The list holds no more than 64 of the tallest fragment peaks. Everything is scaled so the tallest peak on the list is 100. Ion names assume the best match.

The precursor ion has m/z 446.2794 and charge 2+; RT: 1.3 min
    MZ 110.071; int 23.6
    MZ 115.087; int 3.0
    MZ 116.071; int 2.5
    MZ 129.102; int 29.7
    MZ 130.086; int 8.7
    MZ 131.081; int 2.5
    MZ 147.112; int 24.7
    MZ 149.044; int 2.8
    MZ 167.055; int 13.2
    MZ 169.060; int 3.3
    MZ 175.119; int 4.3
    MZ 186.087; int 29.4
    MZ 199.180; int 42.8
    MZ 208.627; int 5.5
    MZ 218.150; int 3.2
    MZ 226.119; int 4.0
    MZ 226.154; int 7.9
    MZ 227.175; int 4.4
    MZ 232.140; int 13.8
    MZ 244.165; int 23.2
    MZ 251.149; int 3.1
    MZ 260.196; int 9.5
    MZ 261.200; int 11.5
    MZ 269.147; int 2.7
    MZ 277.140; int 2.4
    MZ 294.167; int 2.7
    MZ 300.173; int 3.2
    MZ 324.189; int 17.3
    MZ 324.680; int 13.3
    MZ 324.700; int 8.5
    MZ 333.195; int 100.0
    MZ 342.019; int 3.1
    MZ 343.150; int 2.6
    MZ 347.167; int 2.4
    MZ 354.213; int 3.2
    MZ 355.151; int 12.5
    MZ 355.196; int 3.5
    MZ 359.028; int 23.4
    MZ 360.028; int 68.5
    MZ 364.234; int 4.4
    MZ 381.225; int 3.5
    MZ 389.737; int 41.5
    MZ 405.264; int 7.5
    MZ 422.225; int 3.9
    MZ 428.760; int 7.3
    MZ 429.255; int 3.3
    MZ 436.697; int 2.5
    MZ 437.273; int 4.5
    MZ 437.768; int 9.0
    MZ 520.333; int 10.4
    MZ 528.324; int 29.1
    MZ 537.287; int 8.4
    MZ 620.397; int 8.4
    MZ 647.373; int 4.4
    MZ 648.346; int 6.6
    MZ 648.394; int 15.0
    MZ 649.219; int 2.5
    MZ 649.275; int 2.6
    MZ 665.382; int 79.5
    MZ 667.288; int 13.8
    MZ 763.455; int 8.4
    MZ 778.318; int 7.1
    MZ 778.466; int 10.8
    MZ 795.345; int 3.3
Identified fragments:
110.071 → H immonium
129.102 → y_1-H2O
130.086 → y_1-NH3
147.112 → y_1
199.180 → a_2
226.119 → internal QP
226.154 → y_2-H2O
227.175 → b_2
244.165 → y_2
251.149 → internal LH
294.167 → internal HR
324.680 → y_5-NH3++
324.700 → b_5++
333.195 → y_5++
354.213 → y_3-H2O
355.196 → y_3-NH3
364.234 → b_3
381.225 → y_6-NH3++
389.737 → y_6++
422.225 → internal HRQ
437.273 → p-H2O++
437.768 → p-NH3++
520.333 → b_4
528.324 → y_4
620.397 → a_5
648.394 → b_5
665.382 → y_5
778.466 → y_6
Candidate sequences:
* LLHRQPK 99%
PTMs: none; Molecular formula: C40H70N14O9; Cleavages seen: 6 of 6; Source protein: Eukaryotic translation initiation factor 2 subunit 2 (EIF2S2, P20042); Location: 228-234; Organism: Homo sapiens; Residues whose order the peaks leave open: none

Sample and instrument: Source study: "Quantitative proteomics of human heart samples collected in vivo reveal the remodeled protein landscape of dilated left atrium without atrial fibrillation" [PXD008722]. Organism: Homo sapiens. Experimental condition: material: right atrium biopsy; clinical group: mitral valve regurgitation; fraction: 3. Digestion of the proteins employed trypsin. Acquisition: HCD on Q Exactive.